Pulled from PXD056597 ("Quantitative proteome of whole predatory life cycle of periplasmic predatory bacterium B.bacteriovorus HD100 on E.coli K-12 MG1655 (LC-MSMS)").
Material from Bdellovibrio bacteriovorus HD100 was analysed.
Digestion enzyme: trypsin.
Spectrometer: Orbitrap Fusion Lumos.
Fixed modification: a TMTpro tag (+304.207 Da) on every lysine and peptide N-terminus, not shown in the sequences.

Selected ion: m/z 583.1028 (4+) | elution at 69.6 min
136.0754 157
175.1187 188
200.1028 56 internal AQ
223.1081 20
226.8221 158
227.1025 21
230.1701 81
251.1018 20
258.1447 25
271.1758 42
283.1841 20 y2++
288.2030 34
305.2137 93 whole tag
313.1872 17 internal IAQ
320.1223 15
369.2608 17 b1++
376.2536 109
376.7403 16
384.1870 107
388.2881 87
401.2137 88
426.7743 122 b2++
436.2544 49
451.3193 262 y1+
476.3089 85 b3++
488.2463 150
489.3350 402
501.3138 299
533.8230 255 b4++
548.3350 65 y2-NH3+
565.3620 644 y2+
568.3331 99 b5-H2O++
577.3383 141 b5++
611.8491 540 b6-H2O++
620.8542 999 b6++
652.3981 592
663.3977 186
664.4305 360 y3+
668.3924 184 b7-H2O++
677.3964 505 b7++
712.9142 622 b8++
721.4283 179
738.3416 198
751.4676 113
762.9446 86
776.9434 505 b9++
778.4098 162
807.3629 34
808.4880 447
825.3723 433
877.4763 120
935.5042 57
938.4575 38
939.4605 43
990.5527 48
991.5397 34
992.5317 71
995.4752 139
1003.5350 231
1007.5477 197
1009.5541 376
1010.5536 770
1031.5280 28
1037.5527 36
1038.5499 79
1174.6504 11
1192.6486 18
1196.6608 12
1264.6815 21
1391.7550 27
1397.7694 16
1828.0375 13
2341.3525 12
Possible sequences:
  KDVDSSIAQIVNK	99%
PTMs: only the fixed ones
Chemical formula: C84[13C]21H180N20[15N]6O31
Explained intensity: 45%
Bond coverage: 12 of 12
Neutral mass: 2328.382 Da
Order not shown by the fragments: none